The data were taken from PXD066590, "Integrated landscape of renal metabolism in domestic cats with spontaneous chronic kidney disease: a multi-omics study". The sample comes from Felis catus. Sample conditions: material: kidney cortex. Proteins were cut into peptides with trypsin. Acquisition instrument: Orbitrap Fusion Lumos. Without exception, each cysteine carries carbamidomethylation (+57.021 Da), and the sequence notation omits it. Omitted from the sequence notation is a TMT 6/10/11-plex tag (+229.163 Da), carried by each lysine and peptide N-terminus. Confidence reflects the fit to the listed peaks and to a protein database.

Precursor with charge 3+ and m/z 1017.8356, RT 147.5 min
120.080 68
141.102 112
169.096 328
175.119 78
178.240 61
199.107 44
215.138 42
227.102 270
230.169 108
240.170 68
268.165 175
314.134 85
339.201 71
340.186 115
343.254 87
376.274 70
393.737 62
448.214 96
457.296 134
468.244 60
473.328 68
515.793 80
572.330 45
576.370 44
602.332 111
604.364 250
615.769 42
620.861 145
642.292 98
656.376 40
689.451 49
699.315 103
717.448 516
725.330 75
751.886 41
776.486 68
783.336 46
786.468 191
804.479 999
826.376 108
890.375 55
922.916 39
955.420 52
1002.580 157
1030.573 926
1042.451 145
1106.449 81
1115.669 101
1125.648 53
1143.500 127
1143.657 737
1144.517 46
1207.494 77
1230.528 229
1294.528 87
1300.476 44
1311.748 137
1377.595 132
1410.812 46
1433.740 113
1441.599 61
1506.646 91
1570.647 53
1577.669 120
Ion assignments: y1 at 175.119, y4 at 448.214, y6 at 642.292, y8 at 890.375, y10 at 1106.449, y11 at 1207.494, y12 at 1294.528, y13 at 1441.599, y14 at 1570.647, b1 at 343.254, b2 at 457.296, b3 at 604.364, b4 at 717.448, b5 at 804.479, b7 at 1030.573, b8 at 1143.657, b10 at 1311.748, b11 at 1410.812, y7-CH4SO at 725.330, y8-CH4SO at 826.376, y9-CH4SO at 955.420, y10-CH4SO at 1042.451, y11-CH4SO at 1143.500, y12-CH4SO at 1230.528, y13-CH4SO at 1377.595, y14-CH4SO at 1506.646, y15-CH4SO at 1577.669, b5-H2O at 786.468, b8-H2O at 1125.648, a3 at 576.370, a4 at 689.451, a5 at 776.486, a7 at 1002.580, a8 at 1115.669, internal PA-CO at 141.102, internal PA at 169.096, internal PE-CO at 199.107, internal PE at 227.102, internal PAV at 268.165, internal SPE at 314.134, internal PAVA at 339.201, internal PEL at 340.186, internal PAVAE at 468.244, Imm-F at 120.080, intact tag at 230.169
Possible peptides:
  LNFLSPELPAVAEFSTSETM(ox)GHSADR, very strong
Molecular formula: C130[13C]4H208N33[15N]O45S
Calculated monoisotopic mass: 3050.4858 Da
Intensity explained: 86%
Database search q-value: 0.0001
Taxon: Felis catus
Observed mass: 3050.485 Da